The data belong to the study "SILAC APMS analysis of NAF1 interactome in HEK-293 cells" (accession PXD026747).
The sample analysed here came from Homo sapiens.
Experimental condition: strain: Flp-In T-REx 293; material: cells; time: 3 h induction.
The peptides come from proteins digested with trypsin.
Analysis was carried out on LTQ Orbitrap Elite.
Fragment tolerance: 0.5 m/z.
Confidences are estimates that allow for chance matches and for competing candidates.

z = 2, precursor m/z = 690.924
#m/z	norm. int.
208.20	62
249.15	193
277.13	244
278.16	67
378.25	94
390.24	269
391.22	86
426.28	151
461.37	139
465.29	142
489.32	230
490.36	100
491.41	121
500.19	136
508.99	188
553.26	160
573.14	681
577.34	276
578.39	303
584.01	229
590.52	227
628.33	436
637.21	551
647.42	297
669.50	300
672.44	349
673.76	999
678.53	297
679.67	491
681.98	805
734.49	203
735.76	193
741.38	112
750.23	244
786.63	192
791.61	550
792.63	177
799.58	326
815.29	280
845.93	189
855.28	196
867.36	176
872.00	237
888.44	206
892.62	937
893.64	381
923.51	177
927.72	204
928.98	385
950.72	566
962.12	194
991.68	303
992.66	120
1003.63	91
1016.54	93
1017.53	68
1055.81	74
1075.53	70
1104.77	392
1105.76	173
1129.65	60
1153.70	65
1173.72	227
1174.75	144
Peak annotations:
y2 +GK(+4.03)	208.20
y4 +GI	378.25
y5 +S	465.29
y6 +I	578.39
y8 +GV	734.49
y9 +G	791.61
y10 +T	892.62
y11 +V	991.68
y12 +L	1104.77
b2 +YI	277.13
b3 +L	390.24
b4 +V	489.32
b5 +T	590.52
b6 +G	647.42
b10	1003.63
b12 +GI	1173.72
a2	249.15
a4	461.37
parent-H2O 2+	681.98
b3 iso1	391.22
b4 iso1	490.36
y9 iso1	792.63
y10 iso1	893.64
y11 iso1	992.66
y12 iso1	1105.76
b12 iso1	1174.75
Best match: YILVTGGVISGIGK(+4.03)
Estimated confidence: 99%
Calculated monoisotopic mass: 1379.8326 Da; Intensity explained: 41%; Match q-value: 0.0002